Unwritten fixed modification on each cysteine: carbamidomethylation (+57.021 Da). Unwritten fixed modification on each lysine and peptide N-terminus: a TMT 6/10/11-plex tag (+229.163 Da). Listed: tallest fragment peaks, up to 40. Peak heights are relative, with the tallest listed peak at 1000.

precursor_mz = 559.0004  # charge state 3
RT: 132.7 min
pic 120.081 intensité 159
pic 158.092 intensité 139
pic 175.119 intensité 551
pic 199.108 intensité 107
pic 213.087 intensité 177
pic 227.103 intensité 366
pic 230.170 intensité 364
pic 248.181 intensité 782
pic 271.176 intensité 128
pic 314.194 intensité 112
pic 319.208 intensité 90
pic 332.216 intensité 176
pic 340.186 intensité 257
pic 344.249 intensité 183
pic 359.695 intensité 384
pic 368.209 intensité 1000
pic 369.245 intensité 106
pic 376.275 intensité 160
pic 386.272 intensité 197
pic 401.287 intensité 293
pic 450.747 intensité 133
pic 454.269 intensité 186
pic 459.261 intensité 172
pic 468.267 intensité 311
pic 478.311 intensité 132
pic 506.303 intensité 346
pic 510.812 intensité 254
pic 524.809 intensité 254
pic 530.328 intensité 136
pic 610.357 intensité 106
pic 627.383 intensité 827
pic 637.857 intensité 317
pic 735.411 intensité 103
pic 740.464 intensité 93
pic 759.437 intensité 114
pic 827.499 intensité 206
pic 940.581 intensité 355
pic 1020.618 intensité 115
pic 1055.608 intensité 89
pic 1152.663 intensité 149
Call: RHPDLSIPELLR
Reliability: confident
Mods: only the fixed ones | Monoisotopic mass: 1673.9780 Da | Precursor mass error: +0.8 ppm | Matched intensity: 74% | Organism: Homo sapiens | Neutral mass: 1673.979 Da | Order not fixed by the main ion series: none
Fragment ions: y1-17 at 158.092, y1 at 175.119, int. PE-28 at 199.108, int. PD at 213.087, int. PE at 227.103, cleaved tag at 230.170, y2-17 at 271.176, y5(2+) at 314.194, int. IPE at 340.186, b4-17(2+) at 359.695, b4(2+) at 368.209, b1 at 386.272, y3 at 401.287, b6-18(2+) at 459.261, b6(2+) at 468.267, b2-17 at 506.303, b7(2+) at 524.809, y4 at 530.328, y5-17 at 610.357, y5 at 627.383, b9(2+) at 637.857, b4 at 735.411, y6 at 740.464, y7 at 827.499, y8 at 940.581, y9 at 1055.608, y10 at 1152.663

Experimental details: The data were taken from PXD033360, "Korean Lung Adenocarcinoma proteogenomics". This sample is of Homo sapiens origin. Recorded for this sample: material: lung tissue; clinical group: never-smoker lung adenocarcinoma without EGFR or ALK alteration; extract: tryptic peptides, high-pH reversed-phase fraction, global proteome; fraction: 21. The protease here was trypsin. Precursors were fragmented using HCD; instrument: Q Exactive.